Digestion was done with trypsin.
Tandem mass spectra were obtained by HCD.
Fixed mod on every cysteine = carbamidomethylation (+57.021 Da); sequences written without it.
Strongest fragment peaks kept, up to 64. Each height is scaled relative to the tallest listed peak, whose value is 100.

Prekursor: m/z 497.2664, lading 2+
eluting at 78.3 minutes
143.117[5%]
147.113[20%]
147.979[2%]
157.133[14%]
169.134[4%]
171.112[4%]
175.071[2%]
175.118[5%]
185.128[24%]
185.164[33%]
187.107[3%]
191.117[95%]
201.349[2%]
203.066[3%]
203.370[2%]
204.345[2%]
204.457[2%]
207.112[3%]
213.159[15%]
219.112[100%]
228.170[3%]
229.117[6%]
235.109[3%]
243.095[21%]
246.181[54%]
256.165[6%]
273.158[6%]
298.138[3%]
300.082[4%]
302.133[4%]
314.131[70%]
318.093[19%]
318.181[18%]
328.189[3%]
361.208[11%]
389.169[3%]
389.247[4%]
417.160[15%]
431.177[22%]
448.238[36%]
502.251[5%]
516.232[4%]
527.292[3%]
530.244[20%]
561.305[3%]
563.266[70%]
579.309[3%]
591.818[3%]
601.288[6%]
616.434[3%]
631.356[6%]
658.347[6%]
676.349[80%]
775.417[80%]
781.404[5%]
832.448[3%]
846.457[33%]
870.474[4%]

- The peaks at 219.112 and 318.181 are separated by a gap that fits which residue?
  The distance between the peaks is 99.069, which fits the residue mass of valine (V), 99.068.

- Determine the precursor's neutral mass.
  First m/z − 1.00728, then × 2: 992.518 Da.

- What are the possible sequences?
  1. FAVIDSDVK | secure, 99%

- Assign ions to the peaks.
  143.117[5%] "internal AV-28"
147.113[20%] "y1"
147.979[2%] "unassigned"
157.133[14%] "unassigned"
169.134[4%] "unassigned"
171.112[4%] "internal AV"
175.071[2%] "internal DS-28"
175.118[5%] "unassigned"
185.128[24%] "unassigned"
185.164[33%] "internal VI-28"
187.107[3%] "unassigned"
191.117[95%] "a2"
201.349[2%] "unassigned"
203.066[3%] "internal DS"
203.370[2%] "unassigned"
204.345[2%] "unassigned"
204.457[2%] "unassigned"
207.112[3%] "unassigned"
213.159[15%] "internal VI"
219.112[100%] "b2"
228.170[3%] "y2-18"
229.117[6%] "internal ID"
235.109[3%] "unassigned"
243.095[21%] "unassigned"
246.181[54%] "y2"
256.165[6%] "unassigned"
273.158[6%] "unassigned"
298.138[3%] "unassigned"
300.082[4%] "internal DSD-18"
302.133[4%] "internal SDV"
314.131[70%] "unassigned"
318.093[19%] "internal DSD"
318.181[18%] "b3"
328.189[3%] "unassigned"
361.208[11%] "y3"
389.169[3%] "unassigned"
389.247[4%] "unassigned"
417.160[15%] "internal DSDV"
431.177[22%] "internal IDSD"
448.238[36%] "y4"
502.251[5%] "unassigned"
516.232[4%] "unassigned"
527.292[3%] "unassigned"
530.244[20%] "unassigned"
561.305[3%] "unassigned"
563.266[70%] "y5"
579.309[3%] "unassigned"
591.818[3%] "unassigned"
601.288[6%] "unassigned"
616.434[3%] "unassigned"
631.356[6%] "unassigned"
658.347[6%] "unassigned"
676.349[80%] "y6"
775.417[80%] "y7"
781.404[5%] "unassigned"
832.448[3%] "unassigned"
846.457[33%] "y8"
870.474[4%] "unassigned"

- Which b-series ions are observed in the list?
  b2 and b3.

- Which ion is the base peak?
  m/z 219.112 is b2: the first 2 residues (FA), charge 1+.

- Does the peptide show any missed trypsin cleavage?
  Zero missed sites.